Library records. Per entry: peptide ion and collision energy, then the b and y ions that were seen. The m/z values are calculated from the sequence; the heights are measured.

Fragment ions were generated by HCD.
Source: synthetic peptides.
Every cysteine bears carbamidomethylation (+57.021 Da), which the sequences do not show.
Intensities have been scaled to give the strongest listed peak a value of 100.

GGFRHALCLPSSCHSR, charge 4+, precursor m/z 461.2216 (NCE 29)
115.050 : 1 (b2)
175.119 : 14 (y1)
200.109 : 8 (y3++)
262.151 : 20 (y2)
277.457 : 5 (y7+++)
278.143 : 18 (b5++)
280.124 : 6 (y4++)
313.662 : 46 (b6++)
323.640 : 10 (y5++)
367.156 : 8 (y6++)
370.204 : 22 (b7++)
399.210 : 35 (y3)
415.682 : 100 (y7++)
418.220 : 8 (b4)
450.219 : 72 (b8++)
472.224 : 18 (y8++)
506.761 : 35 (b9++)
552.240 : 11 (y9++)
555.279 : 28 (b5)
555.287 : 28 (b10++)
559.241 : 18 (y4)
598.803 : 8 (b11++)
608.782 : 3 (y10++)
626.316 : 25 (b6)
642.319 : 8 (b12++)
646.273 : 21 (y5)
733.305 : 25 (y6)
739.400 : 14 (b7)
830.357 : 60 (y7)
899.430 : 4 (b8)
943.441 : 3 (y8)
1012.515 : 10 (b9)

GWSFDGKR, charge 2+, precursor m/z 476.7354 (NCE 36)
175.119 : 27 (y1)
238.135 : 1 (y4++)
244.108 : 31 (b2)
303.214 : 2 (y2)
311.669 : 3 (y5++)
331.140 : 2 (b3)
355.185 : 4 (y6++)
360.235 : 66 (y3)
475.262 : 22 (y4)
622.331 : 25 (y5)
709.363 : 100 (y6)

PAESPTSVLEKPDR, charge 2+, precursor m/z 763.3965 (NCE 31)
169.097 : 42 (b2)
175.119 : 19 (y1)
298.140 : 38 (b3)
385.172 : 37 (b4)
387.199 : 29 (y3)
472.264 : 2 (y8++)
482.225 : 2 (b5)
515.294 : 31 (y4)
571.314 : 26 (y10++)
583.272 : 5 (b6)
614.830 : 27 (y11++)
644.336 : 16 (y5)
679.352 : 15 (y12++)
714.870 : 18 (y13++)
757.420 : 32 (y6)
769.373 : 3 (b8)
856.489 : 11 (y7)
943.521 : 13 (y8)
1011.499 : 6 (b10)
1044.568 : 15 (y9)
1139.594 : 2 (b11)
1141.621 : 100 (y10)
1228.653 : 37 (y11)
1351.674 : 2 (b13)
1357.696 : 25 (y12)
1428.733 : 14 (y13)

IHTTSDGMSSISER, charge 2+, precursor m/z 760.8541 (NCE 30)
175.119 : 15 (y1)
251.150 : 100 (b2)
352.198 : 20 (b3)
704.312 : 37 (y13++)
866.404 : 29 (y8)
981.431 : 8 (y9)
1068.463 : 18 (y10)
1169.510 : 29 (y11)
1270.558 : 68 (y12)

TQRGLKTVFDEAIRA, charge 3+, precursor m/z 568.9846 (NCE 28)
230.114 : 6 (b2)
246.156 : 8 (y2)
342.711 : 7 (b6++)
359.240 : 7 (y3)
386.215 : 4 (b3)
393.235 : 35 (b7++)
411.211 : 10 (y7++)
430.277 : 16 (y4)
442.769 : 45 (b8++)
460.745 : 4 (y8++)
516.303 : 20 (b9++)
556.320 : 23 (b5)
559.320 : 45 (y5)
573.817 : 27 (b10++)
575.317 : 6 (y10++)
638.338 : 4 (b11++)
660.370 : 8 (y12++)
673.857 : 5 (b12++)
674.347 : 62 (y6)
684.415 : 46 (b6)
808.449 : 6 (b14++)
821.415 : 100 (y7)
884.531 : 6 (b8)
920.484 : 19 (y8)
1021.531 : 14 (y9)